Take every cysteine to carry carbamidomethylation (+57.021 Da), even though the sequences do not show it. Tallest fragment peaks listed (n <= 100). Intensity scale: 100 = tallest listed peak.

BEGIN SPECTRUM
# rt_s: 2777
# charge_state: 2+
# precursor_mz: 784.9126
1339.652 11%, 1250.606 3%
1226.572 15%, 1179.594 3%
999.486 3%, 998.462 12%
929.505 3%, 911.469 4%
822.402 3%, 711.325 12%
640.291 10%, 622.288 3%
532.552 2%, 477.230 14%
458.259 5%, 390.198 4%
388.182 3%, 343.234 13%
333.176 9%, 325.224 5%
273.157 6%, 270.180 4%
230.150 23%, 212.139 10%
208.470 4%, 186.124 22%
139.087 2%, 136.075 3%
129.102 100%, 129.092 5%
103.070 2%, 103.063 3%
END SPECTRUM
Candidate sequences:
- TKLDLSSLAYSGKDA: high, 99%
Modified residues: none
Monoisotopic mass: 1567.8094 Da
Matched intensity: 56%
Bond coverage: 9 of 14
From protein: Frataxin, mitochondrial (FXN, Q16595)
Position in protein: 196-210
Species: Homo sapiens
Peak annotations: 333.176 is y3; 390.198 is y4; 477.230 is y5; 640.291 is y6; 711.325 is y7; 998.462 is y10; 1226.572 is y12; 1339.652 is y13; 230.150 is b2; 343.234 is b3; 458.259 is b4; 622.288 is y6-H2O; 212.139 is b2-H2O; 325.224 is b3-H2O; 186.124 is internal GK; 273.157 is internal SGK; 388.182 is internal SGKD; 136.075 is immonium Y

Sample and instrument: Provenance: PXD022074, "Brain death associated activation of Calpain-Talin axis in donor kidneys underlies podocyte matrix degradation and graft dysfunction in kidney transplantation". The origin of the sample is Homo sapiens. The sample: run type: fraction series; material: kidney cortex biopsy, pooled; fraction: gel slice 23. Proteins were cut into peptides with trypsin. The spectra were recorded on Q Exactive HF.